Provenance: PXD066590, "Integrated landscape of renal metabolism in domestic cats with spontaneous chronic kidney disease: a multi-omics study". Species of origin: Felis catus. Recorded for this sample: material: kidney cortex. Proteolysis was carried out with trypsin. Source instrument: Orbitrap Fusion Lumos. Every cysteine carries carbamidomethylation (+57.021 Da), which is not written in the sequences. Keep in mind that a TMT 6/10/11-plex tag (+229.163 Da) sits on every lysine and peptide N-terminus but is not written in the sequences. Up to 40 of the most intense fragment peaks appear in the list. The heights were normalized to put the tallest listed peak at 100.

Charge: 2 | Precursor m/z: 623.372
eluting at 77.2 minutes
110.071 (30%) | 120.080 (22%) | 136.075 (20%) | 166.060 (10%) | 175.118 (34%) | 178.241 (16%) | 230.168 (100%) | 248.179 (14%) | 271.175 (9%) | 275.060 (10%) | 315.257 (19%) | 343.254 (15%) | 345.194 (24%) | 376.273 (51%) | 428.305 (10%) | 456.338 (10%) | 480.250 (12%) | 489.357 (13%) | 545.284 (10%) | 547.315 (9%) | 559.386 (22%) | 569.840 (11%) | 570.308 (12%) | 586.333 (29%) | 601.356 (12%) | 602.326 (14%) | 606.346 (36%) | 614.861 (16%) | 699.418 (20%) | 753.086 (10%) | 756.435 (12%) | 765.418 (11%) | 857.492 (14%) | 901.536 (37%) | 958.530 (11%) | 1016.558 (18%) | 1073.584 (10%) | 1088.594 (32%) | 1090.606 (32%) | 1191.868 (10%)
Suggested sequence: DLQLGTTLR 99%
Modifications: only the fixed ones | Chemical formula: C51[13C]4H97N14[15N]O17 | Calculated mass: 1244.7291 Da | Share of listed intensity explained: 39% | Bond coverage: 7 of 8 | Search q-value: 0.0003 | Taxon: Felis catus | Order not fixed by the main ion series: L2-Q3
Marked peaks: cleaved tag = 230.17; y8 = 901.54; y1 = 175.12; b3 = 586.33; b1 = 345.19; b4 = 699.42; precursor-NH3²⁺ = 614.86; b6 = 857.49; b5 = 756.44; b7 = 958.53; y5 = 547.32; y2-NH3 = 271.18